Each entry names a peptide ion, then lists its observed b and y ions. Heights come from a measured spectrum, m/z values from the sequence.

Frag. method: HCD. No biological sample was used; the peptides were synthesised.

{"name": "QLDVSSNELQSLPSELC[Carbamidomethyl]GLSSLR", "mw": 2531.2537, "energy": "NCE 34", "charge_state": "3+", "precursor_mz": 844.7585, "mass_to_charge": [175.119, 242.150, 288.203, 357.177, 456.245, 462.267, 609.811, 630.309, 632.373, 744.352, 792.403, 873.395, 905.487, 986.479, 1034.530, 1121.562, 1202.605, 1218.615, 1331.699, 1418.731], "rel_int": [31, 17, 5, 24, 7, 11, 11, 3, 14, 4, 20, 14, 15, 6, 7, 9, 8, 100, 5, 5], "ann": ["y1+", "b2+", "y2+", "b3+", "b4+", "y4+", "y11++", "b6+", "y6+", "b7+", "y7+", "b8+", "y8+", "b9+", "y9+", "y10+", "y22++", "y11+", "y12+", "y13+"]}

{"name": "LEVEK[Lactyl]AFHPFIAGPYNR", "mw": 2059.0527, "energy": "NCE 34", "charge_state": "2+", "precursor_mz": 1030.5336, "mass_to_charge": [175.119, 243.134, 342.202, 549.278, 606.299, 671.361, 677.337, 795.415, 937.489, 1026.526, 1034.542, 1171.601, 1318.669, 1389.706, 1589.822], "rel_int": [29, 26, 14, 7, 14, 6, 12, 8, 7, 9, 100, 37, 27, 22, 8], "ann": ["y1+", "b2+", "b3+", "y4+", "y5+", "b5+", "y6+", "y13++", "y8+", "b8+", "y9+", "y10+", "y11+", "y12+", "y13+"]}

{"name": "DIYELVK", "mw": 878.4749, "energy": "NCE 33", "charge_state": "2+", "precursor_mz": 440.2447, "mass_to_charge": [147.113, 229.118, 246.181, 326.189, 359.265, 392.182, 488.308, 521.224, 651.371], "rel_int": [36, 17, 46, 2, 32, 2, 25, 2, 100], "ann": ["y1+", "b2+", "y2+", "y5++", "y3+", "b3+", "y4+", "b4+", "y5+"]}

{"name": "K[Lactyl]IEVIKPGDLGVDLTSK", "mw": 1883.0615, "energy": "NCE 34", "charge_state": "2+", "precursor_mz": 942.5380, "mass_to_charge": [147.113, 234.145, 314.207, 335.193, 443.250, 448.277, 542.318, 563.304, 615.340, 655.403, 662.372, 718.903, 719.393, 783.497, 785.938, 832.477, 880.550, 947.504, 1004.526, 1052.599, 1101.579, 1165.683, 1229.674, 1321.773, 1342.758, 1436.800, 1441.826, 1570.869], "rel_int": [11, 17, 58, 17, 85, 13, 49, 16, 5, 14, 2, 3, 12, 2, 5, 19, 3, 4, 8, 4, 100, 2, 31, 2, 18, 7, 7, 9], "ann": ["y1+", "y2+", "b2+", "y3+", "b3+", "y4+", "b4+", "y5+", "y12++", "b5+", "y6+", "b13++", "y7+", "b6+", "y15++", "y8+", "b7+", "y9+", "y10+", "b9+", "y11+", "b10+", "y12+", "b12+", "y13+", "b13+", "y14+", "y15+"]}

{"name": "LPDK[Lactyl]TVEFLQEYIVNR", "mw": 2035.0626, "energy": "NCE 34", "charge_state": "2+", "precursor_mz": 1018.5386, "mass_to_charge": [175.119, 211.144, 289.162, 326.171, 388.230, 501.314, 526.287, 627.335, 664.378, 726.403, 793.420, 855.446, 921.479, 1002.514, 1034.563, 1115.598, 1181.631, 1310.674, 1409.742, 1510.790, 1710.906, 1825.933], "rel_int": [49, 16, 20, 18, 18, 14, 19, 9, 32, 4, 20, 7, 39, 5, 51, 5, 72, 100, 71, 70, 11, 14], "ann": ["y1+", "b2+", "y2+", "b3+", "y3+", "y4+", "b4+", "b5+", "y5+", "b6+", "y6+", "b7+", "y7+", "b8+", "y8+", "b9+", "y9+", "y10+", "y11+", "y12+", "y13+", "y14+"]}

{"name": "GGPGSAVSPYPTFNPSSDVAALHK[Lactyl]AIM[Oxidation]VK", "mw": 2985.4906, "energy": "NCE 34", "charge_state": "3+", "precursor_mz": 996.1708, "mass_to_charge": [147.113, 212.103, 246.181, 269.124, 356.156, 389.231, 393.217, 427.194, 506.301, 526.262, 577.338, 613.294, 710.347, 777.454, 827.945, 884.967, 914.513, 958.501, 1027.597, 1057.551, 1098.634, 1169.671, 1187.609, 1231.125, 1268.740, 1436.731, 1557.830, 1654.883], "rel_int": [57, 26, 14, 27, 26, 14, 42, 66, 20, 34, 29, 31, 22, 44, 25, 22, 41, 16, 27, 87, 24, 41, 19, 24, 24, 35, 18, 100], "ann": ["y1+", "b3+", "y2+", "b4+", "b5+", "y6++", "y3+", "b6+", "y4+", "b7+", "y5+", "b8+", "b9+", "y6+", "y15++", "y16++", "y7+", "y17++", "y8+", "y19++", "y9+", "y10+", "y21++", "y22++", "y11+", "y27++", "y14+", "y15+"]}

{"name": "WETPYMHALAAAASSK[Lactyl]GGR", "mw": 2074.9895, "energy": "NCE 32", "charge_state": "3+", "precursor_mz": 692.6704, "mass_to_charge": [175.119, 232.140, 288.659, 289.162, 316.129, 332.175, 367.693, 417.177, 473.200, 489.278, 508.718, 514.230, 576.310, 600.779, 634.839, 663.342, 700.359, 734.379, 781.891, 805.416, 808.333, 830.417, 876.453, 880.941, 945.392, 945.462, 947.490, 951.446, 1016.429, 1060.575, 1129.514, 1131.612, 1200.551, 1268.671, 1342.625, 1399.711, 1413.662, 1562.774], "rel_int": [57, 3, 7, 58, 100, 6, 5, 36, 10, 20, 4, 2, 37, 11, 16, 99, 18, 74, 7, 55, 1, 27, 65, 31, 2, 5, 89, 6, 10, 48, 1, 21, 1, 23, 3, 2, 1, 8], "ann": ["y1+", "y2+", "y5++", "y3+", "b2+", "y6++", "y7++", "b3+", "b7++", "y4+", "b8++", "b4+", "y5+", "b10++", "y13++", "y6+", "y14++", "y7+", "y15++", "y8+", "b6+", "y16++", "y9+", "y17++", "b7+", "y18++", "y10+", "b18++", "b8+", "y11+", "b9+", "y12+", "b10+", "y13+", "b12+", "y14+", "b13+", "y15+"]}